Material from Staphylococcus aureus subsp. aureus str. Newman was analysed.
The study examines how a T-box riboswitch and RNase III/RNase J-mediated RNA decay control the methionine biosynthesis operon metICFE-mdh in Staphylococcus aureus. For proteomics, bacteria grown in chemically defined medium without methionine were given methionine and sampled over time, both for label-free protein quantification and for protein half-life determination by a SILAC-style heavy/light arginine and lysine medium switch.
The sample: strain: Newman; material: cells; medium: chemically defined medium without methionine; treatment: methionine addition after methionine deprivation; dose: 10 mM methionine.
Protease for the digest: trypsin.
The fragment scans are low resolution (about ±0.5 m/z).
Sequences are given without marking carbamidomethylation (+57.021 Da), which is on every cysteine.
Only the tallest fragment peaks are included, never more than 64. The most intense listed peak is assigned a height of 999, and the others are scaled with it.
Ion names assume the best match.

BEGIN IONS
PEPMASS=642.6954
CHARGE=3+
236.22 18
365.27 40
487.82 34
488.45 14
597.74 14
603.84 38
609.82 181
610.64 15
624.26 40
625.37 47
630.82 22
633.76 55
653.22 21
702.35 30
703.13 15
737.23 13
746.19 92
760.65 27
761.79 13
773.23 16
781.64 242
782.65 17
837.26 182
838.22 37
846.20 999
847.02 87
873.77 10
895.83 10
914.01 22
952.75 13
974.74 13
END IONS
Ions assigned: 365.27 (b3), 487.82 (y8²⁺), 609.82 (y16³⁺), 653.22 (y11²⁺), 702.35 (y12²⁺), 746.19 (y13²⁺), 760.65 (y6), 761.79 (y6 isotope), 781.64 (y14²⁺), 837.26 (y15-H2O²⁺ or b8), 846.20 (y15²⁺), 914.01 (y16²⁺)
Rank 1: VK[Label:13C(6)15N(2)]EASVTNDTLNNQIK[Label:13C(6)15N(2)]K[Label:13C(6)15N(2)] - high, 99%
Modified residues: a heavy SILAC label on K2, a heavy SILAC label on K16 and a heavy SILAC label on K17; Theoretical neutral mass: 1925.0644 Da; Explained intensity: 79%; Cleavages seen: 8 of 16; Organism: Staphylococcus aureus